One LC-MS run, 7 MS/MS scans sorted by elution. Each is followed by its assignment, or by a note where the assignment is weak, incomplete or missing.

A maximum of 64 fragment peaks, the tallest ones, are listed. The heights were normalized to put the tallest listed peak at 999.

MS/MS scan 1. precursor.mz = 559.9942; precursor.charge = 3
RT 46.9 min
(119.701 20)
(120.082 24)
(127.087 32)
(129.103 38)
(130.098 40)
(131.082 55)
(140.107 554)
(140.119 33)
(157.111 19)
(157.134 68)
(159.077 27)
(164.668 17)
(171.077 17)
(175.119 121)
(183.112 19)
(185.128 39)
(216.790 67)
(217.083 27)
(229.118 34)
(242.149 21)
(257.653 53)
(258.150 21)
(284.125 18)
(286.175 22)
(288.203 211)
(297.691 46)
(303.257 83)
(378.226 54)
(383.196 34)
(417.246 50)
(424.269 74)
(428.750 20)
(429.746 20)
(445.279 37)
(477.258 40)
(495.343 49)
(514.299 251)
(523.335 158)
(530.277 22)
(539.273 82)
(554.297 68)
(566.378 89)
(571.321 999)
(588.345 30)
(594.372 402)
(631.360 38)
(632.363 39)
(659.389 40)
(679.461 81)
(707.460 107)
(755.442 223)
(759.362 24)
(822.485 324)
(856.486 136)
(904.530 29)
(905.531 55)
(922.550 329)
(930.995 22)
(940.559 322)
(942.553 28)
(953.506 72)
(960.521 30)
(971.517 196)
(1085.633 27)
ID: RPVAVALDTK[Propionyl]GPEIR
Conf.: fairly high
Calculated mass: 1676.9574 Da | Protein's organism: Homo sapiens | Order not shown by the fragments: R1-A4
Ion assignments: 157.11: y1-H2O, 157.13: int AL-CO, 175.12: y1, 185.13: int AL, 217.08: int DT, 229.12: int LD, 242.15: int K[Propionyl]G, 257.65: y4++, 284.13: int GPE, 286.18: int TK[Propionyl], 288.20: y2, 297.69: b6++, 378.23: y6++, 417.25: y3, 424.27: b4, 428.75: y7++, 477.26: y8-H2O++, 495.34: a5, 514.30: y4, 523.34: b5, 554.30: y5-NH3, 566.38: a6, 571.32: y5, 594.37: b6, 679.46: a7, 707.46: b7, 755.44: y6, 822.49: b8, 856.49: y7, 953.51: y8-H2O, 971.52: y8

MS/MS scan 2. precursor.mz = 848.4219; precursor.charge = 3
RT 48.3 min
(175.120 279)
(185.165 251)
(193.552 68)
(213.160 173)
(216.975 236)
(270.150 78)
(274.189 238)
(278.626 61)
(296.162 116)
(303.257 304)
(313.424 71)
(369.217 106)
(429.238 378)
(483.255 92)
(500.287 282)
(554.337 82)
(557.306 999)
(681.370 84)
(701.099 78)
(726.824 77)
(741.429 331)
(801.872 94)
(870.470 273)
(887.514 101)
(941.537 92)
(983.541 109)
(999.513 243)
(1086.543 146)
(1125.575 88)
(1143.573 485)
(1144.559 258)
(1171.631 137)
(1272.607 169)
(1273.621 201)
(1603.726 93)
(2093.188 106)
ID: VLSSIEQK[Propionyl]SNEEGSEEK[Propionyl]GPEVR
Conf.: fairly high
Calculated mass: 2542.2399 Da | Protein's organism: Homo sapiens | Order not shown by the fragments: V1-L2, S3-K8, S9-E11, P19-E20
Ion assignments: 175.12: y1, 185.17: a2, 213.16: b2, 270.15: y5-H2O++, 274.19: y2, 369.22: b4-H2O, 483.26: y4-NH3, 500.29: y4, 557.31: y5, 741.43: y6, 801.87: y14++, 870.47: y7, 941.54: b8, 999.51: y8, 1086.54: y9, 1125.58: b10-NH3, 1143.57: y10, 1272.61: y11, 1273.62: y11 isotope

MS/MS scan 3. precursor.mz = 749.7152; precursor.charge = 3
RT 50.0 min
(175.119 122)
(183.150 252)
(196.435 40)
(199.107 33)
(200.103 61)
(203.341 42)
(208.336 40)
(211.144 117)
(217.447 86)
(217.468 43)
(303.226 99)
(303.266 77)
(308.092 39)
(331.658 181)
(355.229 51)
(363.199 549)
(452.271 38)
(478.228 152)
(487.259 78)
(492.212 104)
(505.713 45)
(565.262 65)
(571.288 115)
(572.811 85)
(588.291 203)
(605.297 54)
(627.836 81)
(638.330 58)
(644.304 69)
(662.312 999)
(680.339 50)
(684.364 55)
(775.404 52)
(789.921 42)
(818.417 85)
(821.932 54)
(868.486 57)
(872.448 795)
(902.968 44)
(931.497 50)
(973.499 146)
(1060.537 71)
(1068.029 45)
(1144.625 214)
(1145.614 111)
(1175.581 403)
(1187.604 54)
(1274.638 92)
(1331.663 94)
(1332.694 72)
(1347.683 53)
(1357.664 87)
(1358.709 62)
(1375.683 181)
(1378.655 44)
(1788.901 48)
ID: SGM[Oxidation]K[Lactyl]IGRIEDVTPIPSDSTR
Conf.: medium
Ion assignments: 175.12: y1, 183.15: int PI-CO, 199.11: int TP, 211.14: int PI, 331.66: b6++, 363.20: y3, 478.23: y4, 487.26: y9++, 492.21: b4, 565.26: y5, 588.29: b10++, 605.30: b5, 644.30: b6-H2O, 662.31: b6, 775.40: y7, 818.42: b7, 821.93: y15++, 872.45: y8, 931.50: b8, 973.50: y9, 1060.54: b9, 1175.58: b10, 1187.60: y11, 1274.64: b11, 1357.66: b12-H2O, 1375.68: b12

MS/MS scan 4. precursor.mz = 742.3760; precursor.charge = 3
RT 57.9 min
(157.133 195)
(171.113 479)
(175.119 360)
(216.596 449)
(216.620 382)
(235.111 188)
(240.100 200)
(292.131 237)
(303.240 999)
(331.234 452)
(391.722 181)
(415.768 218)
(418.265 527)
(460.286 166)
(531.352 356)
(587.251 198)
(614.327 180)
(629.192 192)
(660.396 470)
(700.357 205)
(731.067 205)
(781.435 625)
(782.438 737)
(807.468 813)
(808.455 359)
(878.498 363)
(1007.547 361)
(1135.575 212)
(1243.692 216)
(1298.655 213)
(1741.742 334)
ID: GIVDQSQQAYQEAFEISK[Propionyl]K
Conf.: fairly high
Calculated mass: 2224.1012 Da | Protein's organism: Homo sapiens | Order not shown by the fragments: G1-I2, V3-A9, Y10-Q11, K18-K19
Ion assignments: 171.11: b2, 331.23: y2, 418.27: y3, 531.35: y4, 660.40: y5, 807.47: y6, 878.50: y7, 1007.55: y8, 1298.66: y10

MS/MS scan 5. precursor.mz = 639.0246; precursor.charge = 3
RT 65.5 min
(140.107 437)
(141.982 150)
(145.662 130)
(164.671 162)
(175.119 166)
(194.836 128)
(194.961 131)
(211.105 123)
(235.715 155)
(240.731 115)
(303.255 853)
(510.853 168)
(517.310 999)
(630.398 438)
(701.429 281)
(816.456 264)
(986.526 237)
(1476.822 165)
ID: APSIIFIDELDAIGTK[Propionyl]R
Conf.: low
Ion assignments: 175.12: y1, 517.31: y4, 630.40: y5, 701.43: y6, 816.46: y7, 986.53: b9

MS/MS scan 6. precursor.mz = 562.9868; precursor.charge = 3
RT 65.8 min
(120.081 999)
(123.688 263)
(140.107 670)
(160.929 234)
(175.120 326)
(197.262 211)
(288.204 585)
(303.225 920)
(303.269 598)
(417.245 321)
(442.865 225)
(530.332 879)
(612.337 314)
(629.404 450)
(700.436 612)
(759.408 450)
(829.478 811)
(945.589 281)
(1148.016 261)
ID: [Propionyl]-KGGK[Propionyl]EFVEAVLELR
Conf.: medium
Other contenders: K[Propionyl]GGK[Propionyl]EFVEAVLELR (very low)
Protein's organism: Homo sapiens
Ion assignments, taking the likeliest candidate: 120.08: immonium F, 175.12: y1, 288.20: y2, 417.25: y3, 530.33: y4, 612.34: b5, 629.40: y5, 700.44: y6, 759.41: b6, 829.48: y7

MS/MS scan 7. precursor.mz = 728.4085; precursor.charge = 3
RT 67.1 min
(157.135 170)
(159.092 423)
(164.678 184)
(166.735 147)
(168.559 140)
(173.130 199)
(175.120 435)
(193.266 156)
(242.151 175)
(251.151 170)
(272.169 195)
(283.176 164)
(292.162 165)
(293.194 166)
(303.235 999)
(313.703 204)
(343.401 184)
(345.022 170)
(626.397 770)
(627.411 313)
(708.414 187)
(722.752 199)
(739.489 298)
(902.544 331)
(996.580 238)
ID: AGQPLQLLDASWYLPK[Propionyl]LGR via the M+1 peak
Conf.: low
Ion assignments: 159.09: immonium W, 175.12: y1, 313.70: y5++, 626.40: y5, 708.41: b7, 739.49: y6, 902.54: y7

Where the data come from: Organism(s): Homo sapiens. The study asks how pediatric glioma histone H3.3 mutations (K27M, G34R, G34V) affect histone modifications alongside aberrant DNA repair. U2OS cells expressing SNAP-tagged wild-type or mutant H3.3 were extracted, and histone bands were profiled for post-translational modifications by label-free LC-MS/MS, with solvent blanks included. Recorded for this sample: run type: blank. Digestion of the proteins employed trypsin. Recorded with HCD fragmentation (instrument: Q Exactive HF).